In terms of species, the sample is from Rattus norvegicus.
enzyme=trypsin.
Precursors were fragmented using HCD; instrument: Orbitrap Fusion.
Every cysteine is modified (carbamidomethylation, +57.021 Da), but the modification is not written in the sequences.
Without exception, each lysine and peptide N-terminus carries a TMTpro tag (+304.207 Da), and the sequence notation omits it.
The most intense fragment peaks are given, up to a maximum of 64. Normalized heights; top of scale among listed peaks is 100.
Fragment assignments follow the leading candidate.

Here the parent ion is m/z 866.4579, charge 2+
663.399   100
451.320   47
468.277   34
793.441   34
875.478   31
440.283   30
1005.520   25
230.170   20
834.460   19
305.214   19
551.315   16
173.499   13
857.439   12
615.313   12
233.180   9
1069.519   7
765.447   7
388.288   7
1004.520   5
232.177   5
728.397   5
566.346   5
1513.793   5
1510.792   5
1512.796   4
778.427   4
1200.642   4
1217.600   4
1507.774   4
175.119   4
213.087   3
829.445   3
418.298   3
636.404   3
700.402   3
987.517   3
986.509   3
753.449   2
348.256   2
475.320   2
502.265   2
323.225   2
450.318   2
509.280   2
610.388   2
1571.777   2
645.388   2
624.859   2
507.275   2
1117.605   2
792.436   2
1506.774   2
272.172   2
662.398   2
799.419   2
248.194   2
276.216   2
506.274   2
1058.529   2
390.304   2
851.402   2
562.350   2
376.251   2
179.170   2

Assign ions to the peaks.
451.320,y1
566.346,y2
663.399,y3
778.427,y4
875.478,y5
1004.520,y6
1117.605,y7
468.277,b1
615.313,b2
728.397,b3
857.439,b4
1069.519,b6
645.388,y3-H2O
986.509,y6-H2O
1200.642,y8-CH4SO
551.315,b2-CH4SO
793.441,b4-CH4SO
1005.520,b6-CH4SO
1217.600,b8-CH4SO
440.283,a1
700.402,a3
829.445,a4
834.460,parent-CH4SO(2+)
213.087,internal-PD
305.214,intact tag
987.517,y6-H2O M+1

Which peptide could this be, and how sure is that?
  YM[+15.9949]LEPDPDK	99%

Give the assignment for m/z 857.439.
For m/z 857.439, the assignment is b4: the first 4 residues (YMLE), charge 1+.

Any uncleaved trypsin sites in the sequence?
Zero missed sites.

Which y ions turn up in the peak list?
y1, y2, y3, y4, y5, y6 and y7.